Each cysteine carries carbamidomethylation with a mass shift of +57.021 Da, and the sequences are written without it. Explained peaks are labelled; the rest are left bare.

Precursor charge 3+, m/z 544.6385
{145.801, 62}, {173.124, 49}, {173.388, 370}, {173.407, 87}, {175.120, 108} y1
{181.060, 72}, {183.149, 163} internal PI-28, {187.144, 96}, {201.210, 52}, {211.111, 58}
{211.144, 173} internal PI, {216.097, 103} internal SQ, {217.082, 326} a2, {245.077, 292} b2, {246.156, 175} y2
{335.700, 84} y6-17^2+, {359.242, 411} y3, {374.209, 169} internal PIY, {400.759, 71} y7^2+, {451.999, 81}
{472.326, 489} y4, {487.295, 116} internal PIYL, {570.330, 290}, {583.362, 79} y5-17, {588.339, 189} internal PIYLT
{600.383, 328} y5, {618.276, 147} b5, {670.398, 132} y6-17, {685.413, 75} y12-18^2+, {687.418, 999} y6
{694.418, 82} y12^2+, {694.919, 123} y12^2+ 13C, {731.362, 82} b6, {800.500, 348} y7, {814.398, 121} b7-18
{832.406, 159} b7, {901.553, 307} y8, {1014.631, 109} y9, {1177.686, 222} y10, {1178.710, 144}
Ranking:
#1 DEPIYLTISQLIAR (confidence 99%)
Backbone bonds with an ion: 11 of 13
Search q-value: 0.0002
Protein's organism: Ferrimicrobium acidiphilum
Observed mass: 1630.894 Da

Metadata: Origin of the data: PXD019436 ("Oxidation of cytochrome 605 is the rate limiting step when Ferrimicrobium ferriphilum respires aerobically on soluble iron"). organism=Ferrimicrobium acidiphilum DSM 19497. Conditions of this sample: run type: fraction series; strain: DSM 19497; material: cells; fraction: basic reverse phase fraction 03. Cleaved with trypsin. Acquisition: HCD on Orbitrap Fusion.